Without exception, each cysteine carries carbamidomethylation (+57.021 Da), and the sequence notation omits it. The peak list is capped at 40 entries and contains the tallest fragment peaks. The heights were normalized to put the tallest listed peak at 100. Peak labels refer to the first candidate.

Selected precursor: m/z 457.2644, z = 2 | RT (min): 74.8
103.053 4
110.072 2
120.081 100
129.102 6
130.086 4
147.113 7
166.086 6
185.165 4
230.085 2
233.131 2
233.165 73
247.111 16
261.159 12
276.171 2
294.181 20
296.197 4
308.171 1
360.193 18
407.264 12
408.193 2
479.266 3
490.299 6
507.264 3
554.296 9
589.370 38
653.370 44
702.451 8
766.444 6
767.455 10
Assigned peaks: 147.113 is y1+ +K; 294.181 is y2+ +F; 407.264 is y3+ +I; 554.296 is y4+ +M(+15.99); 653.370 is y5+ +V; 766.444 is y6+ +I; 261.159 is b2+ +FI; 507.264 is b4+ +VM(+15.99); 129.102 is y1-H2O+; 130.086 is y1-NH3+; 276.171 is y2-H2O+; 490.299 is y4-CH4SO+; 589.370 is y5-CH4SO+; 702.451 is y6-CH4SO+; 233.165 is a2+; 479.266 is a4+; 247.111 is internal-VM(+15.99); 360.193 is internal-IVM(+15.99); 408.193 is internal-M(+15.99)IF; 120.081 is Imm-F
Candidates, best first:
1. FIVM(+15.99)IFK [99%]
Modified residues: oxidation on M4
Theoretical neutral mass: 912.5143 Da
Precursor mass error: -0.1 ppm
Intensity explained: 92%
Bond coverage: 6 of 6
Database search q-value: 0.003
Protein match: Male fertility factor kl5 (kl-5, Q5LJN5)
Protein positions: 769-775
Neutral mass: 912.514 Da

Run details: The material is from Drosophila melanogaster. The sample: strain: w1118; material: sperm from seminal vesicles; time: 7 days old; medium: cornmeal medium. Proteolysis: trypsin. Acquisition was done on Q Exactive.